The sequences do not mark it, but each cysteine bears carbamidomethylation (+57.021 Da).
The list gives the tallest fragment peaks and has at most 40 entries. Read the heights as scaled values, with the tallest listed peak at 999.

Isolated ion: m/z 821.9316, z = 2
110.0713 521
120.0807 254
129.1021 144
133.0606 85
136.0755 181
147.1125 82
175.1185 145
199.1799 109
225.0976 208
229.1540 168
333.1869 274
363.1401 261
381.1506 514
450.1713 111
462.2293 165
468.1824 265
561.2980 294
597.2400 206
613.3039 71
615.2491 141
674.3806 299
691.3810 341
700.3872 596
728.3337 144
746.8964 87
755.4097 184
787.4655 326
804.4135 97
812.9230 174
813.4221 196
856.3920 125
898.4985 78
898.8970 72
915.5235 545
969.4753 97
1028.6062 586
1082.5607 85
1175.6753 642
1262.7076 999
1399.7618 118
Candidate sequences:
1) DQHSFLQLIVEGTR - 0.99
PTMs: none
Monoisotopic mass: 1641.8475 Da
Precursor error: +0.7 ppm
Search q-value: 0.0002
Order not fixed by the main ion series: D1-Q2, G12-T13
What each peak is: 175.1185: y1 | 333.1869: y3 | 462.2293: y4 | 561.2980: y5 | 674.3806: y6 | 787.4655: y7 | 915.5235: y8 | 1028.6062: y9 | 1175.6753: y10 | 1262.7076: y11 | 1399.7618: y12 | 700.3872: y12(2+) | 381.1506: b3 | 468.1824: b4 | 615.2491: b5 | 728.3337: b6 | 856.3920: b7 | 969.4753: b8 | 1082.5607: b9 | 898.4985: y8-NH3 | 691.3810: y12-H2O(2+) | 755.4097: y13-H2O(2+) | 363.1401: b3-H2O | 450.1713: b4-H2O | 597.2400: b5-H2O | 812.9230: prec-H2O(2+) | 813.4221: prec-NH3(2+) | 225.0976: int HS | 110.0713: immonium H | 120.0807: immonium F

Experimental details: The sample: organism: microbial mat metagenome (Epsilon- and Gammaproteobacteria); material: filamentous microbial biofilm; setting: shallow-water marine gas vent, about 3 m depth; extract: total protein, Laemmli buffer and urea, in-gel trypsin digest; method: label-free nanoLC-MS/MS, C18, Q Exactive HF, data-dependent acquisition. The protein sample was treated with trypsin for digestion.